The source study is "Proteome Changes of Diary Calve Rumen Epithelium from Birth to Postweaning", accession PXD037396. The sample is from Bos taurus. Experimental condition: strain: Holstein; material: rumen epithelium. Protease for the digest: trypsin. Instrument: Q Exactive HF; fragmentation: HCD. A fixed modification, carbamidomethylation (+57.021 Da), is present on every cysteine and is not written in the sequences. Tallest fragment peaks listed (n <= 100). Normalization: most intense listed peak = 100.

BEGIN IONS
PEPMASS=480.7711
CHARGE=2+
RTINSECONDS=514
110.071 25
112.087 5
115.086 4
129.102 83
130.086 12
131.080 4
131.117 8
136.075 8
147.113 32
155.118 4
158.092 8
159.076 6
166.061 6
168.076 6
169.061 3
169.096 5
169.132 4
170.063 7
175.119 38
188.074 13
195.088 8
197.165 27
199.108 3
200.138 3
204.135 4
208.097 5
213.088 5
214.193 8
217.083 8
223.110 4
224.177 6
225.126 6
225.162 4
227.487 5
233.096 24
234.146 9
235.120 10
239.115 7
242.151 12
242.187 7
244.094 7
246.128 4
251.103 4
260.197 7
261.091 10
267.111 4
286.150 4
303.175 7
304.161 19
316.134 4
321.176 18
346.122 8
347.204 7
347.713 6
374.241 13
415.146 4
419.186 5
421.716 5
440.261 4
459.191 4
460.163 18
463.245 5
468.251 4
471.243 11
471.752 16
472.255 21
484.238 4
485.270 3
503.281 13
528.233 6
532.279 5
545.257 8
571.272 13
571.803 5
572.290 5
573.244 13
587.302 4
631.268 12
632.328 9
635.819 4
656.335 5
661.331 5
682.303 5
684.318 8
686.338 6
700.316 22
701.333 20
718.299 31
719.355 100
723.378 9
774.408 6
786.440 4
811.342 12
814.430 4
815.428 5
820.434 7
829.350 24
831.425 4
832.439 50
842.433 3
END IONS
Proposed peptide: KISEENIK
Match probability: 0.99
Mods: none; Molecular formula: C41H73N11O15; Error: -1.2 ppm; Share of listed intensity explained: 36%; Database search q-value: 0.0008; Source protein: AP-2 complex subunit mu (AP2M1, Q3ZC13); Position in protein: 95-102; Precursor neutral mass: 959.528 Da; Peptide ends: one end was not made by the enzyme
Ions assigned:
y1-18: 129.102
y1-17: 130.086
y1: 147.113
a2: 214.193
b2-18: 224.177
b2-17: 225.162
b2: 242.187
y2: 260.197
int. SEE: 346.122
y3: 374.241
parent-17^2: 472.255
y4-18: 485.270
y4: 503.281
b5: 587.302
y5: 632.328
b6-17: 684.318
y6: 719.355
a7: 786.440
b7: 814.430
y7: 832.439